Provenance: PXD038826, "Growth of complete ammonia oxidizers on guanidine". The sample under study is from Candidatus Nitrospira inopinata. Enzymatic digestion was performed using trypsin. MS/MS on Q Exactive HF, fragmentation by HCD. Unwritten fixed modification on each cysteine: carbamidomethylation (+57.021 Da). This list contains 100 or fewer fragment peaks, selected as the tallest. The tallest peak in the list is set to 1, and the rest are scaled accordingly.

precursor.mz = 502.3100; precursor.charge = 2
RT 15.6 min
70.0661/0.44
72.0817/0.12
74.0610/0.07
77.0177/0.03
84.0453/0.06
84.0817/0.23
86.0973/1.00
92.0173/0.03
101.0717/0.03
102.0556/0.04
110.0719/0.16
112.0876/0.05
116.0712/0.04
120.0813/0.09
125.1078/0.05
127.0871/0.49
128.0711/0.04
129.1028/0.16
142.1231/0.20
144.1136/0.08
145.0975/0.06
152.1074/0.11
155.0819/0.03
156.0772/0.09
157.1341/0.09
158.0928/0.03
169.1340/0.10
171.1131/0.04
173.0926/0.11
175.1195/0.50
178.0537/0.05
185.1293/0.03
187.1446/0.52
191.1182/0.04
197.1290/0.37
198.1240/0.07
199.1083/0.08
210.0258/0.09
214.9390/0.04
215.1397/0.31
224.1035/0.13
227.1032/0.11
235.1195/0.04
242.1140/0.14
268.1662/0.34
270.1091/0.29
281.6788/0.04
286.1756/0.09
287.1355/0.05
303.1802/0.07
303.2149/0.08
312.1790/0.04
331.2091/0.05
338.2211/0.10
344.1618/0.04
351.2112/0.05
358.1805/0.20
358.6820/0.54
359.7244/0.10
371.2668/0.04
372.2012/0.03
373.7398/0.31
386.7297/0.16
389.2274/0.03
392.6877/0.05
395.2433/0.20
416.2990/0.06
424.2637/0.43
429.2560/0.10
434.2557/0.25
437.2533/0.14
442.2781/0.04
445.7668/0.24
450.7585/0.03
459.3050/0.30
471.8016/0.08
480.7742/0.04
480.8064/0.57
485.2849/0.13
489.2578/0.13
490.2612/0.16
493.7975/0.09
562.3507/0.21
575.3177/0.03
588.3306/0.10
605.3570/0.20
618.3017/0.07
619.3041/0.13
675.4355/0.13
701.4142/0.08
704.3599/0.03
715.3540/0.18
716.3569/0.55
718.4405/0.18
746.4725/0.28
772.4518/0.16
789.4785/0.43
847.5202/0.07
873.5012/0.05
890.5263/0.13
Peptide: LTALK[+43.0058]MKR (confidence 90%)
Modifications: carbamylation on K5
Chemical formula: C43H82N14O11S
Backbone bonds with an ion: 7 of 7
Organism: Candidatus Nitrospira
Order taken from the database: none
Marked peaks:
mz,ion
74.0610,imm. T
84.0817,imm. K-NH3
86.0973,imm. L/I
112.0876,imm. R-NH3
158.0928,y1-NH3+
175.1195,y1+
187.1446,a2+
197.1290,b2-H2O+
215.1397,b2+
268.1662,b3-H2O+
286.1756,b3+
303.1802,y4++
303.2149,y2+
359.7244,y5++
386.7297,y6-NH3++
395.2433,y6++
434.2557,y3+
437.2533,y7-NH3++
445.7668,y7++
493.7975,precursor-NH3++
588.3306,y4-NH3+
605.3570,y4+
718.4405,y5+
772.4518,y6-NH3+
789.4785,y6+
873.5012,y7-NH3+
890.5263,y7+